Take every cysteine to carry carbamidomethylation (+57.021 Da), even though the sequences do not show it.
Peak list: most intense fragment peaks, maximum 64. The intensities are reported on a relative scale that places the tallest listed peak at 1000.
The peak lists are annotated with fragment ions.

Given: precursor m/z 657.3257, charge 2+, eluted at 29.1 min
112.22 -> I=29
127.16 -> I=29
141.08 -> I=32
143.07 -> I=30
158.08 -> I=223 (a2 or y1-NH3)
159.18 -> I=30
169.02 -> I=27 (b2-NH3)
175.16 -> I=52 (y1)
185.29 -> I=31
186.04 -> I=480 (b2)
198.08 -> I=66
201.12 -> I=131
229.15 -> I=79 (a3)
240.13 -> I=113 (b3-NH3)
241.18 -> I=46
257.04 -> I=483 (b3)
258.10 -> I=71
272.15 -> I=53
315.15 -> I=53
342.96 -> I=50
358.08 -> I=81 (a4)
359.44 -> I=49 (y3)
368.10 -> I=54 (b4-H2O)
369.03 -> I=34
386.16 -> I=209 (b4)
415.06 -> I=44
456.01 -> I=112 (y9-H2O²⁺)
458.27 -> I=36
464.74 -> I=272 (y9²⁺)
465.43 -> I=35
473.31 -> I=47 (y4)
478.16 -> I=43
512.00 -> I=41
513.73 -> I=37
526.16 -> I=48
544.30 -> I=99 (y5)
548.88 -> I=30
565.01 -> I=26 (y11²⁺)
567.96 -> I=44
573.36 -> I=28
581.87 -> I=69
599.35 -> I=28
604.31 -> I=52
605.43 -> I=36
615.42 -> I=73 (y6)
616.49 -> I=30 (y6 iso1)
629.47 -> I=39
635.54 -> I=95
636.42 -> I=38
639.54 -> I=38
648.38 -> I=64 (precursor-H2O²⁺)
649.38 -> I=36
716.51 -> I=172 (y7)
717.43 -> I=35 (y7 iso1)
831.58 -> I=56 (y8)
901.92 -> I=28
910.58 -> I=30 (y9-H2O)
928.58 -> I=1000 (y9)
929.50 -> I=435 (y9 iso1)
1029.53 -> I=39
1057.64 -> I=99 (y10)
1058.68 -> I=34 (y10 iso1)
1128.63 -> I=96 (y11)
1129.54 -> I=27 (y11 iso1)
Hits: {"NAAEPDTAANAIR": 0.99}
Modifications: none | Elemental formula: C53H88N18O21 | Calculated mass: 1312.6371 Da | Explained intensity: 74% | Backbone bonds with an ion: 10 of 12 | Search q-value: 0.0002 | Order not shown by the fragments: N1-A2, A11-I12

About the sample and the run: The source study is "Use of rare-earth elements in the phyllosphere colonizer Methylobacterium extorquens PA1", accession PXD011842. The sample is from Methylorubrum extorquens PA1. Experimental condition: strain: PA1; material: bacterial cells. Digestion protease: trypsin. Which instrument and fragmentation? Orbitrap Fusion and HCD. The fragment scans are low resolution (about ±0.5 m/z).